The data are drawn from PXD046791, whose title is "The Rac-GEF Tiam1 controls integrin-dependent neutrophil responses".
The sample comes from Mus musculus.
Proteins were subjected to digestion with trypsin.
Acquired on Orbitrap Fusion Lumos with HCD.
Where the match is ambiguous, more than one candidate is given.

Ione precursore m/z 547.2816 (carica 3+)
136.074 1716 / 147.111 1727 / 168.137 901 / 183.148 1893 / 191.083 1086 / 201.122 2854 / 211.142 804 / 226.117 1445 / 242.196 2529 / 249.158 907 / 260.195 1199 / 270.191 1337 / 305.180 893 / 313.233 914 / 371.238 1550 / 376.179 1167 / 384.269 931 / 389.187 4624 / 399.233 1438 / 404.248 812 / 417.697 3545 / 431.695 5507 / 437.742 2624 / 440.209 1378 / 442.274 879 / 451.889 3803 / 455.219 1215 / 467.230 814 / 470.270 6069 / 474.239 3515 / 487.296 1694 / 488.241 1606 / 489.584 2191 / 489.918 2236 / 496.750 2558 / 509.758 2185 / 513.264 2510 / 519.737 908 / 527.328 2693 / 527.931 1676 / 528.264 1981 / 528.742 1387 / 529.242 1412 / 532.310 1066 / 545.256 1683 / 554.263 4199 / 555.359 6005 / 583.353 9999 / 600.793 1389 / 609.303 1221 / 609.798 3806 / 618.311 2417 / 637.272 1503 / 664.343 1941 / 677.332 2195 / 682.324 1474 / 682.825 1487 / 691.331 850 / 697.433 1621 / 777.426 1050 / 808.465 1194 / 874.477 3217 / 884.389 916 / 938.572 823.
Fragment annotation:
* 147.11 = y1 +K
* 260.20 = y2 +L
* 529.24 = y8^2+
* 270.19 = b2 +RI
* 399.23 = b3 +E
* 470.27 = b4 +A
* 583.35 = b5 +I
* 808.47 = b7 +PQ
* 242.20 = a2
* 371.24 = a3
* 442.27 = a4
* 555.36 = a5
* 136.07 = imm. Y
Sequence: RIEAIPQIDKYLK and an iron(III) ion in place of three protons (+52.911 Da), position not fixed by the fragments (0.90)
Source protein: Glutathione S-transferase class-mu 26 kDa isozyme (P08515)
Residues: 182-194
Measured neutral mass: 1638.823 Da